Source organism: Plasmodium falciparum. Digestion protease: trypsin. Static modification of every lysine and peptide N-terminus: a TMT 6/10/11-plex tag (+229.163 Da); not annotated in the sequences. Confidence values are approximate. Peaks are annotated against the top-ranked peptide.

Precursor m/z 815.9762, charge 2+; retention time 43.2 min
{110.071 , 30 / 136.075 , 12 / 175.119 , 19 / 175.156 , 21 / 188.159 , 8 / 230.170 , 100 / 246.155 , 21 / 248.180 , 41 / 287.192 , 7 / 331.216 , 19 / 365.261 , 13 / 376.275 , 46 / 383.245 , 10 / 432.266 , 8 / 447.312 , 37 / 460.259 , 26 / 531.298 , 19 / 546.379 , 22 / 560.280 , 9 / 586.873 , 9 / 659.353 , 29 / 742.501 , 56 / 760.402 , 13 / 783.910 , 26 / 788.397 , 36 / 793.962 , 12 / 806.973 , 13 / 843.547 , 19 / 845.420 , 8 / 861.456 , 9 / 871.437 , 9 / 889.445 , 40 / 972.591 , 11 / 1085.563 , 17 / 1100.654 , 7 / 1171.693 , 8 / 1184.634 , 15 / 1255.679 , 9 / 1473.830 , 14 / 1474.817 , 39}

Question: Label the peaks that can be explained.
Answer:
y1 +K: 376.275
y2 +A: 447.312
y3 +V: 546.379
y5 +PV: 742.501
y6 +T: 843.547
y7 +E: 972.591
y8 +Q: 1100.654
y9 +A: 1171.693
b1 +T: 331.216
b2 +E: 460.259
b3 +A: 531.298
b4 +Q: 659.353
b5 +E: 788.397
b6 +T: 889.445
b8 +PV: 1085.563
b9 +V: 1184.634
b10 +A: 1255.679
b6-H2O: 871.437
a2: 432.266
a5: 760.402
a6: 861.456
parent-H2O++: 806.973
tag ion: 230.170

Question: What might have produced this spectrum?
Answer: TEAQETPVVAK
Estimated confidence: 99%
Also possible: n/a

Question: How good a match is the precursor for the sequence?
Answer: A theoretical m/z of 815.9744 puts the error at +2.2 ppm.

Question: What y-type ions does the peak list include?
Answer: y1, y2, y3, y5, y6, y7, y8 and y9.

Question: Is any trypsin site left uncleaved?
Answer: None present.

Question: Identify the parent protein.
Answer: RING-type E3 ubiquitin transferase (PF3D7_0314700, O97260), residues 11 to 21.